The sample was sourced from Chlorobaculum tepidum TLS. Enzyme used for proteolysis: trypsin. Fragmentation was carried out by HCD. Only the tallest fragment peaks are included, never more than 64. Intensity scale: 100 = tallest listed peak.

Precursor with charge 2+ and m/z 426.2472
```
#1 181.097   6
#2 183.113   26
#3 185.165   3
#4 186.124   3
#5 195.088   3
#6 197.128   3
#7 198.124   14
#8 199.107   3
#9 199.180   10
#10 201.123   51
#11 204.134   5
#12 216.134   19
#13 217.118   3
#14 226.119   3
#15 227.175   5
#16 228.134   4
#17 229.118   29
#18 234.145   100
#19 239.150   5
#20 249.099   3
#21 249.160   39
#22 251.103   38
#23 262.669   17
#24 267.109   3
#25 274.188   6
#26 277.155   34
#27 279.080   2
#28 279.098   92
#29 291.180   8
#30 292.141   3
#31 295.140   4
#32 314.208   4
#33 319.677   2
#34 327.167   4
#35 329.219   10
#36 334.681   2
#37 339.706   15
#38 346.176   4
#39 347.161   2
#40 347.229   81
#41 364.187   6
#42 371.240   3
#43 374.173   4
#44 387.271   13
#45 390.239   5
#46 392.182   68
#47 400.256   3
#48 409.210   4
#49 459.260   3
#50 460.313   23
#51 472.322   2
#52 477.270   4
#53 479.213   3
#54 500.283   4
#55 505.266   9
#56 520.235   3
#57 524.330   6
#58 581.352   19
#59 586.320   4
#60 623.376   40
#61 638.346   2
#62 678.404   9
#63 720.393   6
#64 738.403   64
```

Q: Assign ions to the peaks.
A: 234.145 y2, 279.098 int. DY, 347.229 y3, 392.182 b3, 738.403 y6, 201.123 a2, 623.376 y5, 249.160 int. YI-CO, 251.103 int. DY-CO, 277.155 int. YI, 229.118 b2, 460.313 y4, 216.134 y2-H2O, 329.219 y3-H2O, 199.180 int. IL-CO, 505.266 b4, 720.393 y6-H2O, 364.187 a3, 390.239 int. YIL, 227.175 int. IL, 477.270 a4, 314.208 int. ILS, 374.173 b3-H2O, 217.118 y2-NH3

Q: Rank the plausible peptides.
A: IDYILSK - firm